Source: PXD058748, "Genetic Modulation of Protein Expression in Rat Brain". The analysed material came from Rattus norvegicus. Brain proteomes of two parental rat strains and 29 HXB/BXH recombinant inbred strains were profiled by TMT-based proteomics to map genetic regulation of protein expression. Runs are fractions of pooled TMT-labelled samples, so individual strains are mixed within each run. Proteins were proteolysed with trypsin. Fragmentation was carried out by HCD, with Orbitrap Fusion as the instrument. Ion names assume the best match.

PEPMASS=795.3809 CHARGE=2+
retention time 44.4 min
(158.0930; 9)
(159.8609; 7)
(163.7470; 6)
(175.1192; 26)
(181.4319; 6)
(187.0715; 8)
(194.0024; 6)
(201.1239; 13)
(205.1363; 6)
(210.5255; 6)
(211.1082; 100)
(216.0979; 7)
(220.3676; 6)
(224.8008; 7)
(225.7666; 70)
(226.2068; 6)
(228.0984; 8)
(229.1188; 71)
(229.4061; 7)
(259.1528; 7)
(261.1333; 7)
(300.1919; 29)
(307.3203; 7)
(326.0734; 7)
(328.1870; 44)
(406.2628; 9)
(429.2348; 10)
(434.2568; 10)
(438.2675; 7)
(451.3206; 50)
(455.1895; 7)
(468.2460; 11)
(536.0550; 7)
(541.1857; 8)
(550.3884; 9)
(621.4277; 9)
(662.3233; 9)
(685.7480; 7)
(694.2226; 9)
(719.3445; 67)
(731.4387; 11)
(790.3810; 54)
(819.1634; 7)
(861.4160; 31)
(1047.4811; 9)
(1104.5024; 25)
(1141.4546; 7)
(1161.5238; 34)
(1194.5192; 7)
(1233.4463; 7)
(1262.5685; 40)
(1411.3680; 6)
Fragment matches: b2-H2O = 211.1082, b2 = 229.1188, y9 = 719.3445, y10 = 790.3810, b3 = 328.1870, y16 = 1262.5685, y15 = 1161.5238, y11 = 861.4160, a3 = 300.1919, y1 = 175.1192, y14 = 1104.5024, a2 = 201.1239, b5-H2O = 468.2460, b4 = 429.2348, y8 = 662.3233, y1-NH3 = 158.0930, y13 = 1047.4811, internal GE = 187.0715, internal TGG = 216.0979
Likeliest peptide: [+42.0106]-SVVTGGGEAAGGTSGGGAR
ID confidence: 99%
Elemental formula: C62H104N22O27
Precursor mass error: +2.0 ppm
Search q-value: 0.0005
Protein: Protein phosphatase 1 regulatory subunit 14C (Ppp1r14c, Q8R4R9)
Precursor neutral mass: 1588.747 Da
Stretches of unproven order: S1-V2, G7-E8, G12-A18